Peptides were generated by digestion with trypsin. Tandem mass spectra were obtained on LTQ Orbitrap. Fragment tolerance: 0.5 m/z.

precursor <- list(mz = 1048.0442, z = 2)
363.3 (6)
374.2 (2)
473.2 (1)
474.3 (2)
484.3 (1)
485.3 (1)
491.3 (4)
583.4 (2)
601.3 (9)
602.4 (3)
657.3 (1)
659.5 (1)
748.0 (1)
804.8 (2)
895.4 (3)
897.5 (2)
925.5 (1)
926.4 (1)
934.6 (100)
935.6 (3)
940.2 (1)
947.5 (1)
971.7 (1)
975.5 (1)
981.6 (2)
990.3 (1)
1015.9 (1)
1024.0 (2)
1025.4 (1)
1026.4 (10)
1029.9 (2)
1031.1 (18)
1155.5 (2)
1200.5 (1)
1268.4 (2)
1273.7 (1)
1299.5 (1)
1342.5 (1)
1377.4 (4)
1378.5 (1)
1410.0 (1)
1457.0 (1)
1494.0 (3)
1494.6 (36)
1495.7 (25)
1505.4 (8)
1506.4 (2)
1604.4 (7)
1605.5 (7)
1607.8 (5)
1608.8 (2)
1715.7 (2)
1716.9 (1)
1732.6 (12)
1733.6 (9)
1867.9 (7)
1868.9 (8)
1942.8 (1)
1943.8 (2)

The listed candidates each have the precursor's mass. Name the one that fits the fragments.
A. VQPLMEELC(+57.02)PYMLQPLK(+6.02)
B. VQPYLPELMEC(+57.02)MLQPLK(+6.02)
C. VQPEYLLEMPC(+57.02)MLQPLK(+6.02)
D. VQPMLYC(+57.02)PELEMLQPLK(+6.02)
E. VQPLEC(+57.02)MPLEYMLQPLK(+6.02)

B

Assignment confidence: 99%
Fragment annotation: y3 (363.3), y4 (491.3), y7 (895.4), y9 (1155.5), y12 (1494.6), y13 (1607.8), y15 (1867.9), y15(2+) (934.6), b5 (601.3), b10 (1200.5), b14 (1732.6), y4-17 (474.3), b11-18 (1342.5), b14-17 (1715.7), b5 13C (602.4), y12 13C (1495.7), y13 13C (1608.8), b14 13C (1733.6), y15 13C (1868.9)